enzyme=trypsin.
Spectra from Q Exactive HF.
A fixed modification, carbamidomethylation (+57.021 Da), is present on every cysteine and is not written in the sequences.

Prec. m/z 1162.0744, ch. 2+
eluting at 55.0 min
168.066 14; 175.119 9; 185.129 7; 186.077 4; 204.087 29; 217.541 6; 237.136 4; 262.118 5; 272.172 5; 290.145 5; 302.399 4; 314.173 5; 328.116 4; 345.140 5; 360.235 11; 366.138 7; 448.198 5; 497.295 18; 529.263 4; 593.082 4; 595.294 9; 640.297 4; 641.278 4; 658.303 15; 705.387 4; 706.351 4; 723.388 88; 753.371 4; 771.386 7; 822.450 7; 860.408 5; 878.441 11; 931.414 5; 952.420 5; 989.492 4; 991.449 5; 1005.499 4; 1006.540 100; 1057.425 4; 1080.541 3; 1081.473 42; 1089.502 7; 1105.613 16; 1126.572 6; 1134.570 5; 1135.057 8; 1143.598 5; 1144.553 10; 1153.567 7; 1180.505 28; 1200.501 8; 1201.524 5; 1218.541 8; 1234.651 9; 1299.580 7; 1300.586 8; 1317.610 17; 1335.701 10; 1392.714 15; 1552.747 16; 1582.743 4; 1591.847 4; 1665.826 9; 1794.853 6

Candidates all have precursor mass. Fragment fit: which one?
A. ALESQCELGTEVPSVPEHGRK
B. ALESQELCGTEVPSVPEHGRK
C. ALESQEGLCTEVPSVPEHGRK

B
Matched b and y ions per candidate: 19 for A, 23 for B and 19 for C.

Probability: 99%
Marked peaks: 360.235 (y3); 497.295 (y4); 723.388 (y6); 822.450 (y7); 1006.540 (y9); 1105.613 (y10); 1234.651 (y11); 1335.701 (y12); 1392.714 (y13); 1552.747 (y14); 1665.826 (y15); 1794.853 (y16); 1005.499 (y18(2+)); 1126.572 (y20(2+)); 185.129 (b2); 314.173 (b3); 529.263 (b5); 658.303 (b6); 771.386 (b7); 931.414 (b8); 1089.502 (b10); 1218.541 (b11); 1317.610 (b12); 705.387 (y6-H2O); 706.351 (y6-NH3); 640.297 (b6-H2O); 641.278 (b6-NH3); 753.371 (b7-H2O); 1200.501 (b11-H2O); 1201.524 (b11-NH3); 1299.580 (b12-H2O); 1300.586 (b12-NH3); 1582.743 (b15-H2O); 1153.567 (parent-NH3(2+)); 345.140 (int ESQ)